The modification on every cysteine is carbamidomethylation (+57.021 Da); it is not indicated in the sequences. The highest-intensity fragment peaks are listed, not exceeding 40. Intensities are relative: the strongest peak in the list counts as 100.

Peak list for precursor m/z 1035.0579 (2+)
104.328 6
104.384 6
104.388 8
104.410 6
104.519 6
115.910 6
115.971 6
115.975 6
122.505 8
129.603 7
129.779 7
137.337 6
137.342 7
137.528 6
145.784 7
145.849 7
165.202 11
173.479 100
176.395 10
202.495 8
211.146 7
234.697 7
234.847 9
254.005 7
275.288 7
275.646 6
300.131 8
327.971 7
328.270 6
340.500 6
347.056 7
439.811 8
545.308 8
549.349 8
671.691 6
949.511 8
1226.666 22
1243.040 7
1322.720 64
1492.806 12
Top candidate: AASSFLGLPLYQYLGGVNAK (0.60) / another sequence or form (0.40)
Peak identities: y6+ 545.308; y9+ 949.511; y12+ 1322.720; y14+ 1492.806

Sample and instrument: Organism of origin: Nitratidesulfovibrio vulgaris str. Hildenborough. Sample details: strain: Hildenborough DSM 644; material: whole cell pellet; treatment: no sulfamethoxazole; dose: 0 µM; medium: hydrogen, acetate, sulfate; time: day 31, late stationary phase; extract: tryptic digest of crude extract. Protein cleavage by trypsin. Recorded with HCD fragmentation (instrument: Orbitrap Fusion).